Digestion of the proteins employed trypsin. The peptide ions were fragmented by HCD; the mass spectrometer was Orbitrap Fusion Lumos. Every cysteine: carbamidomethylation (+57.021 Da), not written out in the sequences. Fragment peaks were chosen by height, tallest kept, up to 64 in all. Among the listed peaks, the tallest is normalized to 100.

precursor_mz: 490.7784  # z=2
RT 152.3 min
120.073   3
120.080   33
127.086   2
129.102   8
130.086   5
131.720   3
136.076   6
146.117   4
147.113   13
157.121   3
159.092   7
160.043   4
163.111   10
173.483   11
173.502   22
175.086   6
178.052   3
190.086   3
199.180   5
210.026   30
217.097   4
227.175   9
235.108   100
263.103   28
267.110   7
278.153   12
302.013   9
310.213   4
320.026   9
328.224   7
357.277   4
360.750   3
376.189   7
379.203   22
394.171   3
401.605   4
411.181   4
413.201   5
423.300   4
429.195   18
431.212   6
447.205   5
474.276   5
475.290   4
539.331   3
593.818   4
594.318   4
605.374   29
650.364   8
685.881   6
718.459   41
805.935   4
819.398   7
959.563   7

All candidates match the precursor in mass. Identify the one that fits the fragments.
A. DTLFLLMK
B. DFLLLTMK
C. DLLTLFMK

B, sequence DFLLLTMK. Compare the matched b and y ions: 2 for A, 7 for B and 2 for C.

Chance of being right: 0.99
Fragment ions: a2 at 235.108; y6 at 718.459; immonium F at 120.080; y5 at 605.374; b2 at 263.103; y3 at 379.203; y1 at 147.113; y2 at 278.153; int LL at 227.175; y1-H2O at 129.102; b3 at 376.189; int LLT at 328.224; y1-NH3 at 130.086; y4-H2O at 474.276; int LL-CO at 199.180; int LLT-H2O at 310.213